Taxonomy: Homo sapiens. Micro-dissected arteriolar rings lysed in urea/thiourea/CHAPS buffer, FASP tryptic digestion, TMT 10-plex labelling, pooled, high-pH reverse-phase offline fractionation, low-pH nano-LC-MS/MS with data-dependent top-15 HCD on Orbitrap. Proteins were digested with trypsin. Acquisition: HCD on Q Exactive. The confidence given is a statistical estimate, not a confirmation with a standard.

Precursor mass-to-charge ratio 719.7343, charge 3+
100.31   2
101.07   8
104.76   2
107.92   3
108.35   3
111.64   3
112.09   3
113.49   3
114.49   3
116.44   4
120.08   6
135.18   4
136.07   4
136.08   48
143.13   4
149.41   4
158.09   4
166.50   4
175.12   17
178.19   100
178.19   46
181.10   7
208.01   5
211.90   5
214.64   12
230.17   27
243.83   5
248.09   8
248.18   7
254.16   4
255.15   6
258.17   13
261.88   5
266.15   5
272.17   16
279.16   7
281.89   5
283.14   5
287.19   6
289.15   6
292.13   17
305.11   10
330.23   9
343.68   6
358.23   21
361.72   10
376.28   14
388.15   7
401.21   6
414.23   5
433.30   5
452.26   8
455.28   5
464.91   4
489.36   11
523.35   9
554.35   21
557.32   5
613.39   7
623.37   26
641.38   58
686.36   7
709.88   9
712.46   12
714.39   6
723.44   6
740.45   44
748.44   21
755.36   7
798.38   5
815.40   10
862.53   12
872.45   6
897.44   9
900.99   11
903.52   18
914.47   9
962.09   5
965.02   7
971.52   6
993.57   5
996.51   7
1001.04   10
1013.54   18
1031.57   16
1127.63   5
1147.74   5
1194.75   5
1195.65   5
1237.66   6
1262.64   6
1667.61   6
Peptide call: (+229.16)-GAPVSVYQIVVEEERPR
How sure: confident
Alternative assignments: none
Modifications: a TMT 6/10/11-plex tag on the N-terminus; Molecular formula: C93[13C]4H158N25[15N]O29; Calculated mass: 2156.1793 Da; Mass error: +0.8 ppm; Explained intensity: 50%; Backbone bonds with an ion: 16 of 16; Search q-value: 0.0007; From protein: Receptor-type tyrosine-protein phosphatase mu (PTPRM, P28827); Protein positions: 615-631; Protein's organism: Homo sapiens; Neutral mass: 2156.181 Da
Assigned peaks:
101.07 → Imm-Q
112.09 → Imm-R-NH3
136.08 → Imm-Y
158.09 → y1-NH3
175.12 → y1
214.64 → y3^2
230.17 → cleaved tag
254.16 → y2-H2O
255.15 → y2-NH3
272.17 → y2
279.16 → y4^2
287.19 → b1
292.13 → YQ internal
330.23 → a2
343.68 → y5^2
358.23 → b2
455.28 → b3
554.35 → b4
557.32 → y4
613.39 → a5
623.37 → b5-H2O
641.38 → b5
686.36 → y5
712.46 → a6
740.45 → b6
798.38 → y6-NH3
815.40 → y6
897.44 → y7-NH3
903.52 → b7
914.47 → y7
996.51 → y8-NH3
1013.54 → y8
1031.57 → b8
1127.63 → b9-NH3
1237.66 → y10-NH3